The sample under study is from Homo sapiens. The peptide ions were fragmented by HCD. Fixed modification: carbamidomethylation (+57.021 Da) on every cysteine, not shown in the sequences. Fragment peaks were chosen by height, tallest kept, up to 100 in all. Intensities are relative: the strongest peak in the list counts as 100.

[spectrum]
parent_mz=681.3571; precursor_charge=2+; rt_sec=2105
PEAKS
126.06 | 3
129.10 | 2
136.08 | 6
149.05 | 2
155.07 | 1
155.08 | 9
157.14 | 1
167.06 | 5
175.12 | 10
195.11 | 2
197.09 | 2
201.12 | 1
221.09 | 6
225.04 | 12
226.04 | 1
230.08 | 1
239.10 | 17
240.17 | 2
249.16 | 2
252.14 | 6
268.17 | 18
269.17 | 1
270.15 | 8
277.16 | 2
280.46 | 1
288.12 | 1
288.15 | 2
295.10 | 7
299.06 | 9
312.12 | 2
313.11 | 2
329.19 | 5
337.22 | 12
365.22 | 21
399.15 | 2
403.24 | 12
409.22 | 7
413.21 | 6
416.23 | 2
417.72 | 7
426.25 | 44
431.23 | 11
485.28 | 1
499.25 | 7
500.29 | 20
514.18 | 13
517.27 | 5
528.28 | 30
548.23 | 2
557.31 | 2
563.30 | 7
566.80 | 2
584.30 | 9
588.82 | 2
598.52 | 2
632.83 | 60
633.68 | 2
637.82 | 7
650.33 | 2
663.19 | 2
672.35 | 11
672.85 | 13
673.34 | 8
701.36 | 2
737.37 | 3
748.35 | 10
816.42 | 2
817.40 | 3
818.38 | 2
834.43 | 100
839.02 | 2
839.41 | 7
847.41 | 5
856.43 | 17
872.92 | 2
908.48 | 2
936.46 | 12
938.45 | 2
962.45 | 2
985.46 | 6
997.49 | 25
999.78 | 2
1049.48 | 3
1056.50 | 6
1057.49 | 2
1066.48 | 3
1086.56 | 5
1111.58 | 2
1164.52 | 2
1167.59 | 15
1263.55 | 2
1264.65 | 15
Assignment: PPGLYPSSHPPGR (99%)
Backbone bonds with an ion: 10 of 12 | Taxon: Homo sapiens | Observed mass: 1360.700 Da | Order not fixed by the main ion series: P11-G12
Marked peaks: y8 834.43, y12++ 632.83, y4 426.25, b5 528.28, y9 997.49, b4 365.22, a5 500.29, internal-PGL 268.17, y11 1167.59, y12 1264.65, precursor-H2O++ iso1 672.85, a4 337.22, b9 936.46, precursor-H2O++ 672.35, internal-PGLY 431.23, y1 175.12, internal-PG 155.08, y11++ 584.30, y8++ 417.72, y9++ 499.25, y5 563.30, y4-NH3 409.22, imm(Y) 136.08, b3 252.14, y3 329.19, y7 737.37, y8-NH3 817.40, y8-H2O 816.42, internal-LY-CO 249.16, b2 195.11, internal-LY 277.16